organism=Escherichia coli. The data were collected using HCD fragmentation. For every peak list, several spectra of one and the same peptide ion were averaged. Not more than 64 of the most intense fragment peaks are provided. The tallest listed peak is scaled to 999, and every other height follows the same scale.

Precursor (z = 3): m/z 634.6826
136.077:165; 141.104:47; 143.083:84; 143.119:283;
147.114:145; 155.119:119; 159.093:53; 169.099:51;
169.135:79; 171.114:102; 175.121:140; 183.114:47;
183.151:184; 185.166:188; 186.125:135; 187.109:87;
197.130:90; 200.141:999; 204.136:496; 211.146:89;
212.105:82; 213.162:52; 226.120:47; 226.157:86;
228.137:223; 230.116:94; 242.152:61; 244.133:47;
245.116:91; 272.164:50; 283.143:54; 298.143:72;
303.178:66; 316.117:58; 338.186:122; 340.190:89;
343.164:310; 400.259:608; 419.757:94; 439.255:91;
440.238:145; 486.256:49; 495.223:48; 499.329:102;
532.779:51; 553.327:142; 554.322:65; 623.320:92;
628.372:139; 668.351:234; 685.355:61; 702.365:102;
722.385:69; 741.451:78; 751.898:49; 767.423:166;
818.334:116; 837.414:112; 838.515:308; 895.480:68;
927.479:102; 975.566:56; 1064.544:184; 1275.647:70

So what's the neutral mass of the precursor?
The m/z less the proton mass (1.00728), all multiplied by 3, is 1901.026 Da.

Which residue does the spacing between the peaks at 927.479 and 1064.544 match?
Difference 137.065, in line with histidine (H) (residue mass 137.059).

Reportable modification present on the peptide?
Yes, carbamidomethylation on the N-terminus.

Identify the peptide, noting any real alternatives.
  [+57.0215]-GLDVKDLEHPIEVPVGK (prob. 95%)

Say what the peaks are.
- y1, 147.114
- VP-CO internal, 169.135
- PI-CO internal, 183.151
- y2-H2O, 186.125
- y2-NH3, 187.109
- VP internal, 197.130
- a2, 200.141
- y2, 204.136
- PI internal, 211.146
- b2, 228.137
- KD internal, 244.133
- PIE internal, 340.190
- b3, 343.164
- y4, 400.259
- y8++, 419.757
- PIEV internal, 439.255
- KDLE internal, 486.256
- DLEH internal, 495.223
- y5, 499.329
- b9++, 532.779
- y6, 628.372
- b6, 685.355
- b12++, 702.365
- y7, 741.451
- b13++, 751.898
- y8, 838.515
- b8, 927.479
- y9, 975.566
- b9, 1064.544

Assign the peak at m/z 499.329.
For m/z 499.329, the assignment is y5: the last 5 residues (VPVGK), charge 1+.

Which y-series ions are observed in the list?
y1, y2, y4, y5, y6, y7, y8 and y9.

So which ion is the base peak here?
What appears at m/z 200.141 is a2, namely the first 2 residues (GL), charge 1+, minus CO.

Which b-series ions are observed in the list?
b2, b3, b6, b8, b9, b12 and b13.